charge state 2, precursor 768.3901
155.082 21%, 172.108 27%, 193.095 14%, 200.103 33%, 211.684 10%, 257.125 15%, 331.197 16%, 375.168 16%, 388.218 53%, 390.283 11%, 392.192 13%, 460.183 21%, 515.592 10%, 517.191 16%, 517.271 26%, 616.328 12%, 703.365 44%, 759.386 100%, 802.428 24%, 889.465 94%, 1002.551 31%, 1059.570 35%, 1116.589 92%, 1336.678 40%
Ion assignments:
y3 +PSK: 331.197
y4 +G: 388.218
y6 +VE: 616.328
y7 +S: 703.365
y8 +V: 802.428
y9 +S: 889.465
y10 +L: 1002.551
y11 +G: 1059.570
y12 +G: 1116.589
y14 +GY: 1336.678
b2 +QA: 200.103
b3 +G: 257.125
b5-NH3: 460.183
a2: 172.108
parent-H2O++: 759.386
int(GP): 155.082
Putative IDs: {"QAGYGGLSVSVEGPSK": 0.99}
Mass error: +1.9 ppm | Matched intensity: 85% | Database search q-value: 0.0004 | Protein: Filamin-A (BV898_02899, A0A1W0X6M3) | Protein positions: 2180-2195 | Taxon: Hypsibius exemplaris | Measured neutral mass: 1534.766 Da

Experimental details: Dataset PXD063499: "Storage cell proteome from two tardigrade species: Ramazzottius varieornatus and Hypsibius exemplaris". Species listed for the study: Ramazzottius varieornatus and Hypsibius exemplaris. The sample: material: storage cells; treatment: starved 48 h. Proteins were subjected to digestion with trypsin. The mass spectrometer used was Orbitrap Exploris 480, with HCD as the fragmentation method.